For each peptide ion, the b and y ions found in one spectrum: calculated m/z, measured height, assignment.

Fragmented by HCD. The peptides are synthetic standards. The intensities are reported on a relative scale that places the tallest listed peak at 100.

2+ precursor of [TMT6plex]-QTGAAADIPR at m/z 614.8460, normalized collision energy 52
[175.119, 100] [y1]|[272.172, 57] [y2]|[358.229, 43] [b1]|[385.256, 56] [y3]|
[459.276, 12] [b2]|[500.283, 3] [y4]|[516.298, 27] [b3]|[571.320, 2] [y5]|
[587.335, 41] [b4]|[642.357, 2] [y6]|[658.372, 27] [b5]|[729.409, 7] [b6]|
[770.416, 3] [y8]|[844.436, 17] [b7]|[871.463, 2] [y9]

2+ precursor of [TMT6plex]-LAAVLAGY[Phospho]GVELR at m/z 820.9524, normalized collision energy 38
[175.119, 63] [y1]|[288.203, 79] [y2]|[343.254, 83] [b1]|[414.291, 73] [b2]|
[417.246, 12] [y3]|[485.328, 100] [b3]|[516.314, 3] [y4]|[573.336, 9] [y5]|
[584.397, 83] [b4]|[697.481, 56] [b5]|[768.518, 35] [b6]|[816.365, 3] [y6]|
[825.540, 18] [b7]|[873.387, 24] [y7]|[944.424, 33] [y8]|[1057.508, 37] [y9]|
[1068.569, 10] [b8]|[1125.591, 14] [b9]|[1156.576, 21] [y10]|[1224.659, 5] [b10]|
[1227.613, 23] [y11]|[1298.650, 33] [y12]|[1353.702, 10] [b11]|[1466.786, 7] [b12]

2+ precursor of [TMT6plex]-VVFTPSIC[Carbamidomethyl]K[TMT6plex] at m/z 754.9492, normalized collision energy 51
[329.239, 100] [b1]|[376.276, 10] [y1]|[428.307, 43] [b2]|[536.306, 12] [y2]|
[575.375, 11] [b3]|[649.390, 2] [y3]|[676.423, 2] [b4]|[736.422, 2] [y4]|
[833.475, 2] [y5]

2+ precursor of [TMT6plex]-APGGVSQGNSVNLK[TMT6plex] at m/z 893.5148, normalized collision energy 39
[301.207, 100] [b1]|[376.276, 57] [y1]|[398.260, 4] [b2]|[455.282, 7] [b3]|
[489.360, 25] [y2]|[512.303, 18] [b4]|[588.333, 1] [y9++]|[603.403, 43] [y3]|
[611.371, 17] [b5]|[698.403, 9] [b6]|[702.471, 13] [y4]|[743.415, 17] [y13++]|
[789.503, 14] [y5]|[826.462, 8] [b7]|[903.546, 7] [y6]|[960.568, 22] [y7]|
[1084.558, 7] [b10]|[1088.626, 6] [y8]|[1175.658, 15] [y9]|[1183.627, 4] [b11]|
[1274.727, 3] [y10]|[1297.670, 7] [b12]|[1331.748, 3] [y11]|[1388.770, 3] [y12]|
[1410.754, 2] [b13]|[1485.822, 20] [y13]

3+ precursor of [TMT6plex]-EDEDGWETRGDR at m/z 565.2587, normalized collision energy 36
[175.119, 42] [y1]|[252.138, 1] [y4++]|[290.146, 1] [y2]|[302.662, 43] [y5++]|
[347.167, 10] [y3]|[359.213, 6] [b1]|[367.183, 2] [y6++]|[460.223, 2] [y7++]|
[474.240, 22] [b2]|[488.733, 100] [y8++]|[546.247, 9] [y9++]|[603.282, 13] [b3]|
[610.768, 18] [y10++]|[668.282, 7] [y11++]|[674.304, 4] [b9++]|[718.309, 56] [b4]|
[760.329, 33] [b11++]|[775.331, 33] [b5]|[961.410, 12] [b6]|[1090.453, 10] [b7]|
[1091.486, 5] [y9]

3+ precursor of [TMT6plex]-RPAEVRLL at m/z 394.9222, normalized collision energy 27
[132.102, 51] [y1]|[193.639, 67] [b1++]|[245.186, 14] [y2]|[250.681, 4] [y4++]|
[342.206, 65] [b4++]|[386.271, 29] [b1]|[391.740, 37] [b5++]|[399.248, 35] [y7++]|
[401.287, 29] [y3]|[469.790, 8] [b6++]|[500.355, 100] [y4]|[629.398, 67] [y5]|
[700.435, 22] [y6]|[797.488, 35] [y7]

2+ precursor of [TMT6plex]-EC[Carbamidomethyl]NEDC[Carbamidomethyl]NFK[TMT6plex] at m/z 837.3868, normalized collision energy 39
[359.213, 69] [b1]|[376.276, 77] [y1]|[519.243, 33] [b2]|[523.344, 41] [y2]|
[633.286, 30] [b3]|[637.387, 24] [y3]|[762.329, 34] [b4]|[797.418, 58] [y4]|
[877.356, 100] [b5]|[912.445, 29] [y5]|[1037.387, 22] [b6]|[1041.487, 12] [y6]|
[1151.429, 36] [b7]|[1298.498, 12] [b8]|[1315.561, 11] [y8]

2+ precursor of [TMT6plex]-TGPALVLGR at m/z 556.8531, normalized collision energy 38
[175.119, 85] [y1]|[232.140, 15] [y2]|[331.218, 42] [b1]|[345.224, 12] [y3]|
[388.239, 21] [b2]|[444.293, 11] [y4]|[485.292, 4] [b3]|[556.329, 84] [b4]|
[628.414, 5] [y6]|[669.413, 100] [b5]|[725.467, 24] [y7]|[768.482, 60] [b6]|
[782.488, 58] [y8]|[881.566, 16] [b7]|[938.587, 19] [b8]

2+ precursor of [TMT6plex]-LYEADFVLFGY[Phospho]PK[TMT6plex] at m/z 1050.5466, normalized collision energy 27
[343.254, 25] [b1]|[376.276, 11] [y1]|[473.328, 100] [y2]|[506.318, 14] [b2]|
[635.360, 22] [b3]|[706.397, 20] [b4]|[716.358, 11] [y3]|[773.380, 56] [y4]|
[821.424, 71] [b5]|[920.448, 46] [y5]|[968.493, 20] [b6]|[1033.532, 51] [y6]|
[1067.561, 64] [b7]|[1132.600, 13] [y7]|[1180.645, 46] [b8]|[1279.669, 40] [y8]|
[1327.714, 26] [b9]|[1394.696, 13] [y9]|[1465.733, 13] [y10]|[1627.765, 25] [b11]

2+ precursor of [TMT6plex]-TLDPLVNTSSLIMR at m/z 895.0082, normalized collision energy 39
[175.119, 19] [y1]|[306.159, 4] [y2]|[331.218, 29] [b1]|[419.243, 2] [y3]|
[444.302, 14] [b2]|[532.328, 2] [y4]|[559.329, 100] [b3]|[619.360, 2] [y5]|
[656.382, 4] [b4]|[706.392, 4] [y6]|[769.466, 15] [b5]|[807.439, 4] [y7]|
[868.534, 13] [b6]|[921.482, 8] [y8]|[982.577, 3] [b7]|[1020.551, 6] [y9]|
[1133.635, 3] [y10]|[1170.657, 1] [b9]|[1230.688, 99] [y11]|[1257.689, 2] [b10]|
[1345.714, 7] [y12]|[1370.773, 1] [b11]|[1458.798, 4] [y13]

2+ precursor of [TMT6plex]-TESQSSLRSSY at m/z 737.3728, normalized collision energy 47
[182.081, 48] [y1]|[269.113, 21] [y2]|[331.218, 45] [b1]|[460.260, 100] [b2]|
[512.246, 11] [y4]|[547.292, 82] [b3]|[625.330, 11] [y5]|[675.351, 85] [b4]|
[712.362, 15] [y6]|[762.383, 65] [b5]|[799.394, 16] [y7]|[849.415, 52] [b6]|
[927.453, 15] [y8]|[962.499, 15] [b7]|[1014.485, 26] [y9]|[1143.528, 11] [y10]

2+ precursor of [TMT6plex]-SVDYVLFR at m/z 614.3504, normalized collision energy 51
[175.119, 35] [y1]|[317.202, 15] [b1]|[322.187, 5] [y2]|[416.271, 9] [b2]|
[435.271, 2] [y3]|[531.298, 100] [b3]|[534.340, 1] [y4]|[694.361, 21] [b4]|
[697.403, 10] [y5]|[793.429, 4] [b5]|[812.430, 1] [y6]